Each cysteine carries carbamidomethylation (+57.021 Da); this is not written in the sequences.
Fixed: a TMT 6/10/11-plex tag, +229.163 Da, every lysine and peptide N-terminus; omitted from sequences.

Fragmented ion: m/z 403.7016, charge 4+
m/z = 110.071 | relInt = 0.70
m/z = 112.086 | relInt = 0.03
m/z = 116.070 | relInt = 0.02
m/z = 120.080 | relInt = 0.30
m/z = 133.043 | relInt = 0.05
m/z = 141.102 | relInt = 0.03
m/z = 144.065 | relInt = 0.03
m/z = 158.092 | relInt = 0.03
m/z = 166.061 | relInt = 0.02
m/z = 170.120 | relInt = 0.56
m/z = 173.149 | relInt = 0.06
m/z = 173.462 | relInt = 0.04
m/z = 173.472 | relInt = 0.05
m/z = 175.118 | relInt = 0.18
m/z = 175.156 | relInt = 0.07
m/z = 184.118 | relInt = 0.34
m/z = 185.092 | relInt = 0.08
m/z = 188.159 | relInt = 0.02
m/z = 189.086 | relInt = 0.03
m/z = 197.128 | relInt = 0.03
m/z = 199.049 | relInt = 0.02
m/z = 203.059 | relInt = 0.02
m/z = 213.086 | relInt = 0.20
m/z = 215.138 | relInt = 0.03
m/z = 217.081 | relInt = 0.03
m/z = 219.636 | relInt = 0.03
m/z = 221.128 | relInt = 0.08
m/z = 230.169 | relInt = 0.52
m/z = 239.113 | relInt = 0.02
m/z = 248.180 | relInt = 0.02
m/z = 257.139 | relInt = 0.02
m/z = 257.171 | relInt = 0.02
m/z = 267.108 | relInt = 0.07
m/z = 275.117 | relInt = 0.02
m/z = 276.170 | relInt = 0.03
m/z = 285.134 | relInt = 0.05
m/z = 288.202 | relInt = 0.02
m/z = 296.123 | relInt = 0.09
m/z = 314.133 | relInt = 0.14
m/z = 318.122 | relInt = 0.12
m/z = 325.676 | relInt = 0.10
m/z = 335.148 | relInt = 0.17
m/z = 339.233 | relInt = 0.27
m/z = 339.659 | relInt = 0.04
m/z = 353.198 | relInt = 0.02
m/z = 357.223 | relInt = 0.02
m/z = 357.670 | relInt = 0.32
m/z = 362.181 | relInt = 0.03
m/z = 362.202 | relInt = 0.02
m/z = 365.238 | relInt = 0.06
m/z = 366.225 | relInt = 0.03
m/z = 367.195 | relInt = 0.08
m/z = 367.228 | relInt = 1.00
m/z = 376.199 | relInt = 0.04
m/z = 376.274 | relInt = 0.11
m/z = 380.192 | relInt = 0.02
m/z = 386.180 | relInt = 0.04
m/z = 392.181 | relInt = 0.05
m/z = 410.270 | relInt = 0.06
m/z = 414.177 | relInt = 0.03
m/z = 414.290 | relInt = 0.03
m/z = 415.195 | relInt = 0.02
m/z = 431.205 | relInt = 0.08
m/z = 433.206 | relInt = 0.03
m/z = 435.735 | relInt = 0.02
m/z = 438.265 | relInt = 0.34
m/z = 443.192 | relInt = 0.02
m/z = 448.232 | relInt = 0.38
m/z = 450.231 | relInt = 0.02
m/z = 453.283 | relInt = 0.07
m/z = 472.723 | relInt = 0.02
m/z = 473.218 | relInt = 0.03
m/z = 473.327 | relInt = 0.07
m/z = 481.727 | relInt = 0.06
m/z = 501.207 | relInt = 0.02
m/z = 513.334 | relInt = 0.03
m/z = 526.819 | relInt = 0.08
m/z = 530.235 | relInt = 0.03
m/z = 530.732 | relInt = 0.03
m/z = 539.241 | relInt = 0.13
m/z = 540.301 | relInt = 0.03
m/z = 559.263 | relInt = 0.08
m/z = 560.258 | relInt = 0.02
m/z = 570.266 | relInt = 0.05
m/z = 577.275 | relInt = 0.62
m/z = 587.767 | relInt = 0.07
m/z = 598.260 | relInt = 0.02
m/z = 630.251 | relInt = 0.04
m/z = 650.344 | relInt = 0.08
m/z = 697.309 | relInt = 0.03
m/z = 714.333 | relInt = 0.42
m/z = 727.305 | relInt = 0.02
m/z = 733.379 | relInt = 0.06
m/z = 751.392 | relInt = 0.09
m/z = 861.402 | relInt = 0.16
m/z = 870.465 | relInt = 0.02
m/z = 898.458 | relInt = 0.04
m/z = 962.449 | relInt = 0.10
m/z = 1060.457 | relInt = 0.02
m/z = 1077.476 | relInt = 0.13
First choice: HAPDTFHEICR (high)
Modified residues: only the fixed ones; Formula: C67[13C]4H107N20[15N]O20S; Bonds covered: 10 of 10; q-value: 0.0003; Protein: Ion channel-like protein (CTHT_0019280, G0S314); Position in protein: 117-127
Assigned peaks:
| m/z | ion |
|---|---|
| 175.12 | y1 +R |
| 335.15 | y2 +C |
| 448.23 | y3 +I |
| 577.28 | y4 +E |
| 714.33 | y5 +H |
| 357.67 | y5^2 |
| 861.40 | y6 +F |
| 431.21 | y6^2 |
| 962.45 | y7 +T |
| 481.73 | y7^2 |
| 1077.48 | y8 +D |
| 539.24 | y8^2 |
| 587.77 | y9^2 +P |
| 392.18 | y9^3 |
| 367.23 | b1 +H |
| 184.12 | b1^2 |
| 438.27 | b2 +A |
| 219.64 | b2^2 |
| 650.34 | b4 +PD |
| 325.68 | b4^2 |
| 751.39 | b5 +T |
| 376.20 | b5^2 |
| 898.46 | b6 +F |
| 158.09 | y1-NH3 |
| 318.12 | y2-NH3 |
| 559.26 | y4-H2O |
| 697.31 | y5-NH3 |
| 472.72 | y7-H2O^2 |
| 473.22 | y7-NH3^2 |
| 1060.46 | y8-NH3 |
| 530.24 | y8-H2O^2 |
| 530.73 | y8-NH3^2 |
| 733.38 | b5-H2O |
| 367.20 | b5-H2O^2 |
| 339.23 | a1 |
| 410.27 | a2 |
| 870.47 | a6 |
| 185.09 | int(PD-CO) |
| 189.09 | int(DT-CO) |
| 213.09 | int(PD) |
| 217.08 | int(DT) |
| 239.11 | int(HE-CO) |
| 257.14 | int(FH-CO) |
| 267.11 | int(HE) |
| 285.13 | int(FH) |
| 296.12 | int(PDT-H2O) |
| 314.13 | int(PDT) |
| 362.18 | int(HEI-H2O) |
| 380.19 | int(HEI) |
| 386.18 | int(TFH) |
| 414.18 | int(FHE) |
| 501.21 | int(DTFH) |
| 598.26 | int(PDTFH) |
| 727.31 | int(PDTFHE) |
| 110.07 | imm(H) |
| 112.09 | imm(R-NH3) |
| 120.08 | imm(F) |
| 133.04 | imm(C(cam)) |
| 230.17 | tag ion |

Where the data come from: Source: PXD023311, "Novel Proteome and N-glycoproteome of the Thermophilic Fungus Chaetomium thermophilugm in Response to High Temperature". The sample comes from Thermochaetoides thermophila. The sample: strain: CGMCC 3.17990; material: mycelium; medium: CCM medium; time: 3 days growth; temperature: 30, 50 and 55 °C mixed in one TMT set; fraction: 11. Proteins were cut into peptides with trypsin. Instrument and fragmentation method: Q Exactive Plus, HCD.